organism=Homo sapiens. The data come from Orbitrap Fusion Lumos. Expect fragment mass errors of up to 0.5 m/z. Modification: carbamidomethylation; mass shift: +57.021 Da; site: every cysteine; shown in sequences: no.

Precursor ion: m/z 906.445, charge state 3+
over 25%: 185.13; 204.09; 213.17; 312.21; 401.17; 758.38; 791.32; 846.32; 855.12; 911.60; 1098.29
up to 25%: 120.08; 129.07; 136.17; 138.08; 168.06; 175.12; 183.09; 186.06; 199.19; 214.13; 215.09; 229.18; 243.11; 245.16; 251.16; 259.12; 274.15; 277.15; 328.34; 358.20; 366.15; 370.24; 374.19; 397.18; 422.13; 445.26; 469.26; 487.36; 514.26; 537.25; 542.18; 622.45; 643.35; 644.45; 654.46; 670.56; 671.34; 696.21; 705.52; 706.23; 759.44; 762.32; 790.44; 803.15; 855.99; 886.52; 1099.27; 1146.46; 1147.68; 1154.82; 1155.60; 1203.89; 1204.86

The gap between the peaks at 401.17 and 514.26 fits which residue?
The gap is 113.09, which matches leucine or isoleucine (L/I), residue mass 113.08.

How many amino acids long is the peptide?
23 residues long.

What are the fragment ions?
175.12 y1, 185.13 a2, 213.17 b2, 312.21 b3, 401.17 y3, 514.26 y4, 622.45 y10^2, 643.35 y5, 705.52 y12-H3PO4^2, 758.38 y6, 759.44 y6 isotope, 790.44 y14-H3PO4^2, 855.12 y15-H3PO4^2, 886.52 y7, 911.60 b8 or y16-H3PO4^2, 1098.29 y19-H3PO4^2

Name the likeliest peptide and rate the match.
#1 LVVLDEELEGIS(+79.97)PDELKDELPER - 0.99

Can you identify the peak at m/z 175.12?
Ion y1 is the peak at m/z 175.12: the last residue (R), charge 1+.

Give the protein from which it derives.
Glia maturation factor beta (GMFB, P60983), residues 42 to 64.